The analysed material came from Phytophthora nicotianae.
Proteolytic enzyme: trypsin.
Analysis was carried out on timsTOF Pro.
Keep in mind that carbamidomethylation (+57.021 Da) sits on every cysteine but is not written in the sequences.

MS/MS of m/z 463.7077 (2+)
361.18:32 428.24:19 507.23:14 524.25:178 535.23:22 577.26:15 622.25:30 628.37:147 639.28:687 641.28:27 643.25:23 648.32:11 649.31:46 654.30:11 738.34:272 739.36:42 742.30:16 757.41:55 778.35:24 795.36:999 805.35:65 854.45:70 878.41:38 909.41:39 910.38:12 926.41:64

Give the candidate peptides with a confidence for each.
  MGVDYEGR	0.99

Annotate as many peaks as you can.
ion	m/z
y3	361.18
y4	524.25
y5-NH3	622.25
y5	639.28
y6	738.34
y7	795.36

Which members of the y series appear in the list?
y3, y4, y5, y6 and y7.

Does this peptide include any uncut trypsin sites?
No missed sites.

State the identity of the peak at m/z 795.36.
m/z 795.36 is assigned as y7, that is, the last 7 residues (GVDYEGR), charge 1+.

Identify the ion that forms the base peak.
At m/z 795.36: y7, corresponding to the last 7 residues (GVDYEGR), charge 1+.